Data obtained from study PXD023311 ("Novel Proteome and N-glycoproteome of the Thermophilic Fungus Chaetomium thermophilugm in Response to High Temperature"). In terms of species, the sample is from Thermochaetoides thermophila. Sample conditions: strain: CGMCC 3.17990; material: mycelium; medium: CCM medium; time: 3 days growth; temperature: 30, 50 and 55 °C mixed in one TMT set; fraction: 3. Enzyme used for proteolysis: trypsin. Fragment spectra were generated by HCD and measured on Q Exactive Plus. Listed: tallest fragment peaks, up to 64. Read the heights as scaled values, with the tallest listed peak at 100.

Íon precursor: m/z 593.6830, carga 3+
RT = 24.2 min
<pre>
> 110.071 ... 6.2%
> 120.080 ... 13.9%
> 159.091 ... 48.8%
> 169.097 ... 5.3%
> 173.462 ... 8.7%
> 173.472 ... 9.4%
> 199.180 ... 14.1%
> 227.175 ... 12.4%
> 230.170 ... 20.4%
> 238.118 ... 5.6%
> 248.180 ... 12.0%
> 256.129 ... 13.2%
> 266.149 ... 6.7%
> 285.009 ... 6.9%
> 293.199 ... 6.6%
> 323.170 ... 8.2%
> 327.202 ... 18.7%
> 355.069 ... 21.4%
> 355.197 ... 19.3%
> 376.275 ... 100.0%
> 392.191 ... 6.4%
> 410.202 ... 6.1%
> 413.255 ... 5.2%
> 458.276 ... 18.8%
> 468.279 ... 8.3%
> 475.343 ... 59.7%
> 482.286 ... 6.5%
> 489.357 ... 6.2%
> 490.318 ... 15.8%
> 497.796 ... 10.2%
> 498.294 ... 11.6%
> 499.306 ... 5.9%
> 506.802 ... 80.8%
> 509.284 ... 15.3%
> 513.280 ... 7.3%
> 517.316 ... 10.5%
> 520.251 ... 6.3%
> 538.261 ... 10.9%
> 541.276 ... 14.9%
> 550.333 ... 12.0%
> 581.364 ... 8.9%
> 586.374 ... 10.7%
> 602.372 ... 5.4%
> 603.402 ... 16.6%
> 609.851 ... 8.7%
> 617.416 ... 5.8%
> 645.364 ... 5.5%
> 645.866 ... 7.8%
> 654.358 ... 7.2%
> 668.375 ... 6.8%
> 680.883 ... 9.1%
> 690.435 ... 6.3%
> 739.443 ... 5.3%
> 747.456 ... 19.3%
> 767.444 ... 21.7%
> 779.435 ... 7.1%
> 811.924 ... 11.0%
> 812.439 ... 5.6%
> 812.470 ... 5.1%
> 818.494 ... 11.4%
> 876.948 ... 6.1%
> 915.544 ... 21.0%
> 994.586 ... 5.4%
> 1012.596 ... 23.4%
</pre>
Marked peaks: 376.275 (y1), 506.802 (y8 2+), 475.343 (y2), 159.091 (imm(W)), 1012.596 (y8), 767.444 (b7), 915.544 (y7), 230.170 (whole tag), 747.456 (y5), 355.197 (internal PTGV), 458.276 (y7 2+), 603.402 (y3), 199.180 (a2), 256.129 (internal PTG), 227.175 (b2), 498.294 (y8-NH3 2+), 818.494 (y6), 538.261 (internal PPAGSQ), 586.374 (y3-NH3), 497.796 (y8-H2O 2+), 323.170 (internal PPAG), 668.375 (b6), 266.149 (internal PPA), 690.435 (y4), 410.202 (internal PPAGS), 238.118 (internal PTG-H2O), 994.586 (y8-H2O), 169.097 (internal PA), 739.443 (a7), 413.255 (b3)
Peptide candidates: {"IIWPTGVPPAGSQVK(tmt)": "99%"}
PTMs: a TMT 6/10/11-plex tag on K15; Elemental formula: C81[13C]4H136N19[15N]O21; Calculated mass: 1778.0293 Da; Matched intensity: 66%; Bond coverage: 11 of 14; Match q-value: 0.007; Protein: Bys1 family protein (CTHT_0027570, G0S763); Residues: 126-140; Species: Chaetomium thermophilum; Neutral mass: 1778.027 Da; Residues whose order the peaks leave open: P4-G6